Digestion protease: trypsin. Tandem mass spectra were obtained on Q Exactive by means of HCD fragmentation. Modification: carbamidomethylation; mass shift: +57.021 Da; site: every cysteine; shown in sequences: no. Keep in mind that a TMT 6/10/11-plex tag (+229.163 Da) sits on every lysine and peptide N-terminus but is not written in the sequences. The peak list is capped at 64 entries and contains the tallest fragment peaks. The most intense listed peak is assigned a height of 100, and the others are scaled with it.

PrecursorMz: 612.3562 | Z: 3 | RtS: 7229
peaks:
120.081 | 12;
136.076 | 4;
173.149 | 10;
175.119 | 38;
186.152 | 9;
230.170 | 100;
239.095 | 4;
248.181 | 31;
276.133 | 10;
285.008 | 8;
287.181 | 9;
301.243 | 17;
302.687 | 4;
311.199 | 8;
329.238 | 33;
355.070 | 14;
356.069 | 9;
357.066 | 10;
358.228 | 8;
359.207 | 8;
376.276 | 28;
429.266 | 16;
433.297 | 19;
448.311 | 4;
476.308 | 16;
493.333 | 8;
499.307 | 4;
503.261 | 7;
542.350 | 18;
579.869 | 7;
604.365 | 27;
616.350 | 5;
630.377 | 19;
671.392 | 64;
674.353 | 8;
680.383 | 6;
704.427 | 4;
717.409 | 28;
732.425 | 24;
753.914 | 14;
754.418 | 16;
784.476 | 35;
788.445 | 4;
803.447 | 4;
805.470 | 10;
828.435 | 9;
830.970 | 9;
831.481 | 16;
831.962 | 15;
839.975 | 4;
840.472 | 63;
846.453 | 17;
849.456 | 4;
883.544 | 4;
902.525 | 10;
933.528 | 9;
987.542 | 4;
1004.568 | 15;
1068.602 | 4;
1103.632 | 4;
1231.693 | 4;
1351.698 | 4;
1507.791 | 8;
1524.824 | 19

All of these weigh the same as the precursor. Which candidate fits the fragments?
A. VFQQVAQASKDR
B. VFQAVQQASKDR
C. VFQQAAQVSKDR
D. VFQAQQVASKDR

The peptide is VFQQVAQASKDR (A).

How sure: firm, 99%
What each peak is:
120.081 → imm(F)
175.119 → y1
230.170 → tag ion
301.243 → a1
329.238 → b1
359.207 → y4-NH3^2
448.311 → a2
476.308 → b2
503.261 → FQQV internal
604.365 → b3
616.350 → y9^2
630.377 → y3-NH3
680.383 → y10^2
704.427 → a4
717.409 → y4-NH3
732.425 → b4
753.914 → y11^2
754.418 → y11^2 13C
788.445 → y5-NH3
805.470 → y5
830.970 → b11^2
831.481 → b5
902.525 → b6
933.528 → y6
987.542 → y7-NH3
1004.568 → y7
1103.632 → y8
1231.693 → y9